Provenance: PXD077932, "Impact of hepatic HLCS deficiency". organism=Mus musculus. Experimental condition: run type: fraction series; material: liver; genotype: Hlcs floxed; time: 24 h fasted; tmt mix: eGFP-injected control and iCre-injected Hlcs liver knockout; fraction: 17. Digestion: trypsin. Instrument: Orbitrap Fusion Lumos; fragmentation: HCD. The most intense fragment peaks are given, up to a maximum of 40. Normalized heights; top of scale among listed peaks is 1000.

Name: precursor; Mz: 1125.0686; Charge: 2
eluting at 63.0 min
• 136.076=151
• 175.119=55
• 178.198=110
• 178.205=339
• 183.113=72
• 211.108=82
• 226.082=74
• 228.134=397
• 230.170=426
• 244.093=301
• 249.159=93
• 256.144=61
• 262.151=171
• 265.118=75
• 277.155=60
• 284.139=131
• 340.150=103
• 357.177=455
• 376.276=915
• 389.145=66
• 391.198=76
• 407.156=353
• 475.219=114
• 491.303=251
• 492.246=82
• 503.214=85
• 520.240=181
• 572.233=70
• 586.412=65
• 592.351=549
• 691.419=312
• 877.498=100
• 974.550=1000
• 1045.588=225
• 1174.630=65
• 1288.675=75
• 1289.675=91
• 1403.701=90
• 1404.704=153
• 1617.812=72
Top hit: INEYINVDNEAPWVTDK(tmt)
Certainty: firm
Elemental formula: C98[13C]4H154N23[15N]O33
Calculated mass: 2248.1215 Da
Share of listed intensity explained: 86%
Bond coverage: 13 of 16
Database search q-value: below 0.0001
Neutral mass: 2248.123 Da
Peak annotations:
y6: 974.550
y1: 376.276
y3: 592.351
b3: 357.177
whole tag: 230.170
b2: 228.134
int(NEY): 407.156
y4: 691.419
int(NE): 244.093
y2: 491.303
y7: 1045.588
b4: 520.240
y10 isotope: 1404.704
Imm-Y: 136.076
int(PW): 284.139
b3-NH3: 340.150
y5: 877.498
int(YI-CO): 249.159
y9 isotope: 1289.675
y10: 1403.701
b4-NH3: 503.214
a4: 492.246
b2-NH3: 211.108
int(YIN): 391.198
y9: 1288.675
int(NE-H2O): 226.082
int(NEY-H2O): 389.145
y8: 1174.630
int(PW-CO): 256.144
int(YI): 277.155